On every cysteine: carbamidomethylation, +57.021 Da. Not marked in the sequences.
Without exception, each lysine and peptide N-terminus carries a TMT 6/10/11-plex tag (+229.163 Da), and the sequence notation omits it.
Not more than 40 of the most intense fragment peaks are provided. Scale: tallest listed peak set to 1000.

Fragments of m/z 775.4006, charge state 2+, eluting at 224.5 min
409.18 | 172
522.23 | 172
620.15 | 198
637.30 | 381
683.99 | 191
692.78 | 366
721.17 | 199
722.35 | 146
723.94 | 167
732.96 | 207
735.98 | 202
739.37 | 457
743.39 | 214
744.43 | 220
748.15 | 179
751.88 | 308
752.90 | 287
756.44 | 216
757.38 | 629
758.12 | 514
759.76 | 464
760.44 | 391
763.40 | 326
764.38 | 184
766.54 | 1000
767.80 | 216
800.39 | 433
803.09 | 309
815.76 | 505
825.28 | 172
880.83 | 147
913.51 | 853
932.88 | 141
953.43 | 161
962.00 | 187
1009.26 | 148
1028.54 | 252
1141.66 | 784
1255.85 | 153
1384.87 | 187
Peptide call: LDQTLLDLNEM(+15.99) [0.99]
Mods: oxidation on M11
Elemental formula: C63[13C]4H113N14[15N]O24S
Intensity explained: 36%
Protein match: Tropomyosin alpha-3 chain (Tpm3, Q63610)
Organism: Rattus norvegicus
Observed mass: 1548.787 Da
Peptide ends: one end was not made by the enzyme
Peaks accounted for: {"y3": 409.18, "y4": 522.23, "y5-NH3": 620.15, "y5": 637.30, "prec-H2O^2": 766.54, "b5": 800.39, "b6": 913.51, "b7": 1028.54, "b8": 1141.66, "b10": 1384.87}

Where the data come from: The sample under study is from Rattus norvegicus. The sample: strain: Han Wistar (RjHan:WI); time: 12 weeks on diet; diet: CDAA and CSAA animals mixed in one TMT plex. Protease: trypsin. The mass spectrometer used was Orbitrap Fusion Lumos, with CID as the fragmentation method. Fragment m/z values are accurate only to about 0.5.